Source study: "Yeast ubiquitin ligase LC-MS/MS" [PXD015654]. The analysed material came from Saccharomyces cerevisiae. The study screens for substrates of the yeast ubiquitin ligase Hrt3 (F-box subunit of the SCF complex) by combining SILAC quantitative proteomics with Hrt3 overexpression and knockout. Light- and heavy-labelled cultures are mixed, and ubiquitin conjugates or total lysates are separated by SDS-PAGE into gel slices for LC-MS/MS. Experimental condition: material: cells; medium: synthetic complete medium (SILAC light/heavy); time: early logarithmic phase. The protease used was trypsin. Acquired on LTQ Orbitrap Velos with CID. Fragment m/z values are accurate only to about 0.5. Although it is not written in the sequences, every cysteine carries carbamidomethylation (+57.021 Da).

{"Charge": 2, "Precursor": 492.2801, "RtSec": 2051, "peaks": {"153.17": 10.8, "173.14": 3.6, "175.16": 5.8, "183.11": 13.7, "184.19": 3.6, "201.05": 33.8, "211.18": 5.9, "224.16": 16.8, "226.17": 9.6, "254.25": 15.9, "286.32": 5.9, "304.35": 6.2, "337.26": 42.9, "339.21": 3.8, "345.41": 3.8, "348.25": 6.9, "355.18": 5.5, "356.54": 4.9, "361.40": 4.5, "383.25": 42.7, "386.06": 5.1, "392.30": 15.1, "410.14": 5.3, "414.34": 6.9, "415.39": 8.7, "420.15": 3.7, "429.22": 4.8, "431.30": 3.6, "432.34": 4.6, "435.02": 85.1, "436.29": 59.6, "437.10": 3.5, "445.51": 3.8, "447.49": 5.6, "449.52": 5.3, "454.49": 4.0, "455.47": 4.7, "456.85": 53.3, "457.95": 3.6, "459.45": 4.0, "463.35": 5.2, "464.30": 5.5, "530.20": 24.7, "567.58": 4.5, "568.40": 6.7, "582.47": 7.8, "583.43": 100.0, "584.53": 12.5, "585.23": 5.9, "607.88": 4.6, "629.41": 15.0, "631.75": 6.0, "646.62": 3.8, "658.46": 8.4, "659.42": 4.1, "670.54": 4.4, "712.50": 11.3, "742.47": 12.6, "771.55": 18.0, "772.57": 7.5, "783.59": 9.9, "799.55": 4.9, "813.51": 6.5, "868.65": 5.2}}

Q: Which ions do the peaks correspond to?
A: y1 153.17, a2 173.14, b2-H2O 183.11, b2 201.05, y2 224.16, b3-H2O 254.25, y3 337.26, b4-H2O or y7-H2O++ 383.25, y7++ 392.30, y4 436.29, y4 13C 437.10, b5-H2O 530.20, y5 583.43, y5 13C 584.53, b6-H2O 629.41, y6 712.50, b7-H2O 742.47, y7 783.59, b8-H2O 813.51

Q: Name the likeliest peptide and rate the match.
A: EAAEFVLAK[Label:13C(6)] - 99%

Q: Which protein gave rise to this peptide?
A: 26S proteasome regulatory subunit RPN7 (RPN7, Q06103), residues 45 to 53.

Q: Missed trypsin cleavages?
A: No.

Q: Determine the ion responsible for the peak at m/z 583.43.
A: m/z 583.43 is identified as y5, representing the last 5 residues (FVLAK), charge 1+.

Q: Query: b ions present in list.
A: b2.